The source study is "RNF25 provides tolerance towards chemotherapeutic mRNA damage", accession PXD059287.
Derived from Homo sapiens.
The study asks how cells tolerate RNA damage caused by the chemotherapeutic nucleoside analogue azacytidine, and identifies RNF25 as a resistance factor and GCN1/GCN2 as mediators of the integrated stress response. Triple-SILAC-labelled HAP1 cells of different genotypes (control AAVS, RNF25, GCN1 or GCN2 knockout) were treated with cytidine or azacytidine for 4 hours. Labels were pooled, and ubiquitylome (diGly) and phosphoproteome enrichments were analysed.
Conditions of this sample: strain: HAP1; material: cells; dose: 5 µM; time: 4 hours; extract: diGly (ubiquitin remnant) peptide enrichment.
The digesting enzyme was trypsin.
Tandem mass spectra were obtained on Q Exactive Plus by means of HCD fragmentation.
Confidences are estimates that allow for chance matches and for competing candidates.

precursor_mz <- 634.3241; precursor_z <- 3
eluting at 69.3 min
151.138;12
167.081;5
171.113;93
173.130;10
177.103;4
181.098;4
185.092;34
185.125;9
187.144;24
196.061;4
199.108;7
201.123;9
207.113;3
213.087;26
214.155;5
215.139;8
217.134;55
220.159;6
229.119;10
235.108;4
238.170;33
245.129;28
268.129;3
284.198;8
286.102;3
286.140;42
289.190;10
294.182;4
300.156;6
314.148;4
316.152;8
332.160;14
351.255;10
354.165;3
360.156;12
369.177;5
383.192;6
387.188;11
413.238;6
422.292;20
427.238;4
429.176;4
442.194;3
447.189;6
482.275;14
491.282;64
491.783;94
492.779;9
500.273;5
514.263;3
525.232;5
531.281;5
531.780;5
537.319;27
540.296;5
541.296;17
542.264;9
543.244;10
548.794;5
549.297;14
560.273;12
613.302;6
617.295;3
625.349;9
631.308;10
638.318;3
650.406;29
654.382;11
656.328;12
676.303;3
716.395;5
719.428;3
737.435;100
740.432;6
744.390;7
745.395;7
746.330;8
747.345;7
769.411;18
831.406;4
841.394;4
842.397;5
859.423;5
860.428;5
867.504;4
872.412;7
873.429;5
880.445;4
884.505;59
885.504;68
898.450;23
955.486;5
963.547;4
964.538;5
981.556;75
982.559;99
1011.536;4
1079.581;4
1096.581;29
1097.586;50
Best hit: TPESQLFSIEDIQEVR[Label:13C(6)15N(4)]
Assignment confidence: very high
Alternative assignments: nothing close
Mods: a heavy SILAC label on R16; Calculated mass: 1899.9453 Da; Intensity explained: 15%; Cleavages seen: 11 of 15; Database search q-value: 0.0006; Protein match: 1-phosphatidylinositol 4,5-bisphosphate phosphodiesterase delta-1 (PLCD1, P51178); Species: Homo sapiens; Neutral mass: 1899.950 Da
Matched peaks: 171.113 (a2); 181.098 (b2-H2O); 185.125 (y1); 199.108 (b2); 284.198 (y2); 300.156 (a3); 413.238 (y3); 525.232 (b5-H2O); 541.296 (y4); 543.244 (b5); 638.318 (b6-H2O); 654.382 (y5); 656.328 (b6); 769.411 (y6); 872.412 (b8-H2O); 880.445 (y7-H2O); 898.450 (y7); 1011.536 (y8)